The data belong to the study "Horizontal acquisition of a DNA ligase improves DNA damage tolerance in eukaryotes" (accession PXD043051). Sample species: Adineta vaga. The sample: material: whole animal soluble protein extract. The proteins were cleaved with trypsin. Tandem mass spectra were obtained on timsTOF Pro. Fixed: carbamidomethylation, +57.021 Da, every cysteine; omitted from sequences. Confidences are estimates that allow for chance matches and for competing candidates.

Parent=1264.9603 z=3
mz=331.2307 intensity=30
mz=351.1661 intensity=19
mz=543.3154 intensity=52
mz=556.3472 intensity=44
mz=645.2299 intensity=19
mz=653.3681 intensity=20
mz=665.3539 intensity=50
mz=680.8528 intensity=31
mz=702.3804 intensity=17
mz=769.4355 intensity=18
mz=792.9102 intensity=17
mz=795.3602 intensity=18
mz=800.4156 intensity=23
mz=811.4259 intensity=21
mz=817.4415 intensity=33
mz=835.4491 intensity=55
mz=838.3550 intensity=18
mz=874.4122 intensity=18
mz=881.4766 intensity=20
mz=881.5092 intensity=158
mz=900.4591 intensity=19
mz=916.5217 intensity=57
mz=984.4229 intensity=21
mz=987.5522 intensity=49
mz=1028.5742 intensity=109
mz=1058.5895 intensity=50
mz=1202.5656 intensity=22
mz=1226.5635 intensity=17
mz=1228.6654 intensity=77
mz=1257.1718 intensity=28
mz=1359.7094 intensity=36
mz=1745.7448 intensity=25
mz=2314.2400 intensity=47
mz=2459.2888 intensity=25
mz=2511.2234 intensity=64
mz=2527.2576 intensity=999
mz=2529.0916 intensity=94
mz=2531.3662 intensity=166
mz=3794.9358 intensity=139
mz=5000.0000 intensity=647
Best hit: ALELLNYVAAIDDEGDLTELGSMMAEFPLDPQLAK
Estimated probability: 90%
Next best: none found
Modified residues: none | Formula: C168H266N38O57S2 | Precursor mass error: +1.7 ppm | Explained intensity: 20% | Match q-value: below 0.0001 | Order not shown by the fragments: A1-Y7, I11-M23, A25-E26, P28-D30, P31-Q32, L33-K35
Ion assignments:
y3 331.2307
y5 556.3472
y6-H2O 653.3681
b7-NH3 800.4156
b7 817.4415
y8 881.5092
b8 916.5217
b9 987.5522
y9 1028.5742
b10 1058.5895
y11 1228.6654
y12 1359.7094